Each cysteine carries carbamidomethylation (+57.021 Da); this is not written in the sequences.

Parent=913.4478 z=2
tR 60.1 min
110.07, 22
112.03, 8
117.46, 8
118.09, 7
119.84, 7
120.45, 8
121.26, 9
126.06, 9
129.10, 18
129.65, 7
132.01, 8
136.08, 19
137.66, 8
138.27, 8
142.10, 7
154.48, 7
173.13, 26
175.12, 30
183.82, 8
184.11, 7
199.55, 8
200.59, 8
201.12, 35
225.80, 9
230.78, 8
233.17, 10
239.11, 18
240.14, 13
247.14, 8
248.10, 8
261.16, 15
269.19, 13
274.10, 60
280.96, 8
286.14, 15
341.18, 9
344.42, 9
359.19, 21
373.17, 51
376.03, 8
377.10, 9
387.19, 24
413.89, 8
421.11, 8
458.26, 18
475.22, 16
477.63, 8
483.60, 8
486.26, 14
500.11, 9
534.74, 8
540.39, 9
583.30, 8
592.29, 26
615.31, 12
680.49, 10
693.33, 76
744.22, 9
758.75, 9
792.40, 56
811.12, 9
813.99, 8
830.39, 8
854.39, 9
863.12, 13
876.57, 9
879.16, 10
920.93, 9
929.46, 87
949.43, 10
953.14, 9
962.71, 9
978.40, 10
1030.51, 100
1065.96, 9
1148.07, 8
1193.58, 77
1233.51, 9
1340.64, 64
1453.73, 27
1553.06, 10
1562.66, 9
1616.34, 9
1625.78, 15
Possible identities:
#1 VTGDLFYTHVTTMGQR | 99%
Elemental formula: C80H124N22O25S
Precursor mass error: -1.0 ppm
Taxon: Homo sapiens
Precursor neutral mass: 1824.881 Da
Fragment annotation: y1 at 175.12, y5 at 592.29, y6 at 693.33, y7 at 792.40, y8 at 929.46, y9 at 1030.51, y10 at 1193.58, y11 at 1340.64, y12 at 1453.73, y14 at 1625.78, b2 at 201.12, b4 at 373.17, b5 at 486.26, b3-H2O at 240.14, b6-H2O at 615.31, a2 at 173.13, a5 at 458.26, LF-CO internal at 233.17, TH internal at 239.11, LF internal at 261.16, TGD internal at 274.10, GDL internal at 286.14, TGDL internal at 387.19, imm(H) at 110.07, imm(Y) at 136.08

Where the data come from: Sample origin: Homo sapiens. Conditions of this sample: clinical group: histologically normal; time: adult; material: liver; extract: basic reversed-phase peptide fractionation; method: basic reversed-phase fractionation, LTQ Orbitrap Elite; fraction: 01. Proteolysis was carried out with trypsin. Fragmentation technique: HCD.